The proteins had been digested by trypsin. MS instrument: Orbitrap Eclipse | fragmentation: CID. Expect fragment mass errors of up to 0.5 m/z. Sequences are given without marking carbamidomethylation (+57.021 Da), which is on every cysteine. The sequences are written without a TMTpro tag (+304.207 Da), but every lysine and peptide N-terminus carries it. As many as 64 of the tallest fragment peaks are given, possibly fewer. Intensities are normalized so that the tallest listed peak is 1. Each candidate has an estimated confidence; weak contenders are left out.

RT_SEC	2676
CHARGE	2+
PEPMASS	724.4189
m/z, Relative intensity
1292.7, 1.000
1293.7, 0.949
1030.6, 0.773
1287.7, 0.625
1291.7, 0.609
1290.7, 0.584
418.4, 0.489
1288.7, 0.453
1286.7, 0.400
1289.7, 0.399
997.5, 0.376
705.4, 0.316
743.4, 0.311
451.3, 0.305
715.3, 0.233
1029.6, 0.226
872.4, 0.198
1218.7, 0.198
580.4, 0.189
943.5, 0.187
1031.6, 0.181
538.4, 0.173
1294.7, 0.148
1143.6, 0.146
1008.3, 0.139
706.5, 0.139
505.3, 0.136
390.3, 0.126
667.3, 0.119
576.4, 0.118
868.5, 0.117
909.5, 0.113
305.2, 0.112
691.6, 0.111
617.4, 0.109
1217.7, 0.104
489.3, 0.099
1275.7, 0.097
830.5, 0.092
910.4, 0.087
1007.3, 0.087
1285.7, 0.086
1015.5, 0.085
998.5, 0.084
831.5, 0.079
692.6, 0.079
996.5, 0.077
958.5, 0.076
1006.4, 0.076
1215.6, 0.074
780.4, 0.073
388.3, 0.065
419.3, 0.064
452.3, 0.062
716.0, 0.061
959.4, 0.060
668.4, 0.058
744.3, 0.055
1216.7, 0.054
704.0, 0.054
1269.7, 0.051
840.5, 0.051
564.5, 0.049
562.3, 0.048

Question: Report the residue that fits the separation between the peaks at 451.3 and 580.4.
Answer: The gap amounts to 129.1; the matching residue is glutamate (E) at residue mass 129.0.

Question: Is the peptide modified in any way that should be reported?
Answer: No, none to report.

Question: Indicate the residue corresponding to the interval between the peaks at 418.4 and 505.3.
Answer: The residue matching the gap of 86.9 is serine (S), residue mass 87.0.

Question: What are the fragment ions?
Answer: 451.3 is y1 | 580.4 is y2 | 743.4 is y3 | 872.4 is y4 | 943.5 is y5 | 1030.6 is y6 | 418.4 is b1 | 505.3 is b2 | 576.4 is b3 | 705.4 is b4 | 868.5 is b5 | 997.5 is b6 | 562.3 is y2-H2O | 390.3 is a1 | 840.5 is a5 | 715.3 is prec-H2O++ | 419.3 is b1 iso1 | 452.3 is y1 iso1 | 706.5 is b4 iso1 | 744.3 is y3 iso1 | 998.5 is b6 iso1 | 1031.6 is y6 iso1

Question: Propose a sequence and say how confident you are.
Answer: LSAEYEK [99%]

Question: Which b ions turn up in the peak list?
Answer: b1, b2, b3, b4, b5 and b6.

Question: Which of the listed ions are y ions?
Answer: y1, y2, y3, y4, y5 and y6.

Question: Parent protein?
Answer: A-kinase anchor protein 12 (AKAP12, Q02952), residues 370 to 376.